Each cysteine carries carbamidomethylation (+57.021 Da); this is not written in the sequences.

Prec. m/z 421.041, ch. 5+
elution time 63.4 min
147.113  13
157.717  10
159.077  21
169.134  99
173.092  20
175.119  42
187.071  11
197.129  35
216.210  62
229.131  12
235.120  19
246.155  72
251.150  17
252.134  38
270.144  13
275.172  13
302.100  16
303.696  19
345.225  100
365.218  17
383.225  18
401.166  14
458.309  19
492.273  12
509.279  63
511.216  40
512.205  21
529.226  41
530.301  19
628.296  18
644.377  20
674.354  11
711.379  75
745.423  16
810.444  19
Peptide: LHDLHKESILAVTGEIVAR (prob. 0.90)
PTMs: none
Chemical formula: C93H157N27O28
Monoisotopic mass: 2100.1691 Da
Matched intensity: 28%
Bond coverage: 7 of 18
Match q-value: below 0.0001
From protein: Aspartate--tRNA(Asp/Asn) ligase (aspS1, Q8DSG3)
Location: 59-77
Taxon: Streptococcus mutans
Precursor neutral mass: 2100.169 Da
Order taken from the database: L1-H2, D3-V12, G14-E15
Identified fragments: y1 at 175.119; y2 at 246.155; y3 at 345.225; y4 at 458.309; y6 at 644.377; y7 at 745.423; b2 at 251.150; y2-NH3 at 229.131

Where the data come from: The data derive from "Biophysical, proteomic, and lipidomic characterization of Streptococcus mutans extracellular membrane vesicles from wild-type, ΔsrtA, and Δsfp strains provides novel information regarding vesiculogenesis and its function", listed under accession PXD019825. The sample material stems from Streptococcus mutans serotype C. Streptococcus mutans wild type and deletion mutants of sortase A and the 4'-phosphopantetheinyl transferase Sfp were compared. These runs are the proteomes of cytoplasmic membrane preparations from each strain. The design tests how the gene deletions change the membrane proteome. Recorded for this sample: material: cytoplasmic membrane; medium: Terleckyj defined medium; genotype: srtA deletion. For digestion, trypsin was used. Instrument: Q Exactive HF.